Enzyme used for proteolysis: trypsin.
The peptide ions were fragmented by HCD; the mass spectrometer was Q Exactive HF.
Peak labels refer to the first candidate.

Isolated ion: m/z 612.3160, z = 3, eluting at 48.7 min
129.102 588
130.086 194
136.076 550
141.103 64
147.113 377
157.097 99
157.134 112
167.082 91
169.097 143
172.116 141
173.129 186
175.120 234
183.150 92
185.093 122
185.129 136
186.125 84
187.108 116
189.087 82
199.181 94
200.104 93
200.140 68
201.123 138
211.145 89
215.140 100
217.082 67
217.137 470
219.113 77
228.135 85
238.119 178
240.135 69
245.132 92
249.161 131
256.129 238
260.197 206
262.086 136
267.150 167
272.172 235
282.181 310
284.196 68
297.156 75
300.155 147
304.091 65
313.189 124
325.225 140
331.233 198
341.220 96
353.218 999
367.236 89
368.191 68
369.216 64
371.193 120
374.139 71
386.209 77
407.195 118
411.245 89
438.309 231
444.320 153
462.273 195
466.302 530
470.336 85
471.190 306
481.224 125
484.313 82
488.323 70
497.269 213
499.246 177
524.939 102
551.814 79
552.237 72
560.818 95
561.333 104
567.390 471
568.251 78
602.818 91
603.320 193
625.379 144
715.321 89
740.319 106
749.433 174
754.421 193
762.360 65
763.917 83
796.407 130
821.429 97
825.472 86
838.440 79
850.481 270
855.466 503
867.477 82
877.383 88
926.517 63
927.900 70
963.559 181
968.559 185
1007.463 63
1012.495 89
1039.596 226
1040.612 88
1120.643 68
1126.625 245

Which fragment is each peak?
y1-H2O at 129.10, y1-NH3 at 130.09, y1 at 147.11, a2 at 217.14, b2 at 245.13, y2 at 260.20, y5++ at 284.20, y4 at 470.34, y10-H2O++ at 551.81, y10++ at 560.82, y5 at 567.39, b6 at 715.32, y7 at 825.47, y8 at 926.52, y10 at 1120.64

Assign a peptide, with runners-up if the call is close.
MLPPM[+15.9949]EPPTEEPPIIK
Estimated confidence: 0.95